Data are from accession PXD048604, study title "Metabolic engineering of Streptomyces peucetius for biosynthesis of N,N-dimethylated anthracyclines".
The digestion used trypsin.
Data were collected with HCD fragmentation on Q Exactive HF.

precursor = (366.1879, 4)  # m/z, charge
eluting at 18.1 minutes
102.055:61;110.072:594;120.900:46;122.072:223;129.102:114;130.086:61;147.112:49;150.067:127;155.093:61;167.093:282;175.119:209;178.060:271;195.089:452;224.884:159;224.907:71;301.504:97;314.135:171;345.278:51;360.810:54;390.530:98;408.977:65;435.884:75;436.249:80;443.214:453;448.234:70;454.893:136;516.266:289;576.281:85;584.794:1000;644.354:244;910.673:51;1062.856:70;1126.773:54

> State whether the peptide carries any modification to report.
Yes. Mods: carbamidomethylation on C5 and carbamidomethylation on C10.

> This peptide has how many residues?
A total of 12 residues.

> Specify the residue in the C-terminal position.
Arginine [R].

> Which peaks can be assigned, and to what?
175.119 -> y1, 448.234 -> y3, 644.354 -> y5, 436.249 -> y7²⁺, 516.266 -> y8²⁺, 584.794 -> y9²⁺, 435.884 -> y10³⁺, 454.893 -> y11³⁺, 576.281 -> y9-NH3²⁺, 129.102 -> a2, 167.093 -> int. GH-CO, 195.089 -> int. GH, 110.072 -> imm. H

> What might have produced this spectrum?
  VGHHC[Carbamidomethyl]ARPVC[Carbamidomethyl]LR | 99%